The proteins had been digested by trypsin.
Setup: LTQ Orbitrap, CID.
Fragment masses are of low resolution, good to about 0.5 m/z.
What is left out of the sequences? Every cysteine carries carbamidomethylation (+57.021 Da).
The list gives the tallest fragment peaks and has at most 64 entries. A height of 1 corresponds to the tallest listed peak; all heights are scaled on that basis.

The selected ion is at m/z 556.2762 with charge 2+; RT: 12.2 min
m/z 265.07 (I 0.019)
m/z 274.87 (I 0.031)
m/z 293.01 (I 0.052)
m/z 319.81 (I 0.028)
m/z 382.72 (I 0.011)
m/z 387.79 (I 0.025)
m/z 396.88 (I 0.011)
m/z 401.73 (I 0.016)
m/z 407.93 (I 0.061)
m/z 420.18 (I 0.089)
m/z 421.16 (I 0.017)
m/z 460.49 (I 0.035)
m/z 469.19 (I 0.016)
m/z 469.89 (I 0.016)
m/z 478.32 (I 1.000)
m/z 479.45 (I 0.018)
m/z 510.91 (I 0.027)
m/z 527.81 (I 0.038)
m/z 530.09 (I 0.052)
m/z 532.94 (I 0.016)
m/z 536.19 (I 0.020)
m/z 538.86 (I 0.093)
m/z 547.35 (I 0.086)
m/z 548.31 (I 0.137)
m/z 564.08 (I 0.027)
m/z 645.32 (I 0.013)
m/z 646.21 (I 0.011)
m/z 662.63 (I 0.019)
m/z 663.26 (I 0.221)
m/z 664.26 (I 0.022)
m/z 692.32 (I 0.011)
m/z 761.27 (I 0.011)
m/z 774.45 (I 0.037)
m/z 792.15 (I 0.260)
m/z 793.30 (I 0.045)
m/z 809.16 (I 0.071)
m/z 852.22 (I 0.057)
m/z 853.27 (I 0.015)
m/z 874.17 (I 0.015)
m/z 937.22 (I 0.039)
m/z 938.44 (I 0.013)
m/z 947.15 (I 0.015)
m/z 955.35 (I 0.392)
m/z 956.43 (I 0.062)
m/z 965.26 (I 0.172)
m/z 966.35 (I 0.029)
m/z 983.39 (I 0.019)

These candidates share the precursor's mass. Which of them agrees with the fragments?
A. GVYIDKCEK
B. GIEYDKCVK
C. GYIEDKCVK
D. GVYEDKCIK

D, that is, GVYEDKCIK.

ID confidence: 0.99
Peak labels: 420.18 y3 +CIK; 548.31 y4 +K; 663.26 y5 +D; 792.15 y6 +E; 955.35 y7 +Y; 478.32 y7++; 527.81 y8++ +V; 564.08 b5; 852.22 b7 +KC; 965.26 b8 +I; 530.09 y4-H2O; 774.45 y6-H2O; 547.35 p-H2O++; 421.16 y3 iso1; 793.30 y6 iso1; 853.27 b7 iso1; 956.43 y7 iso1; 966.35 b8 iso1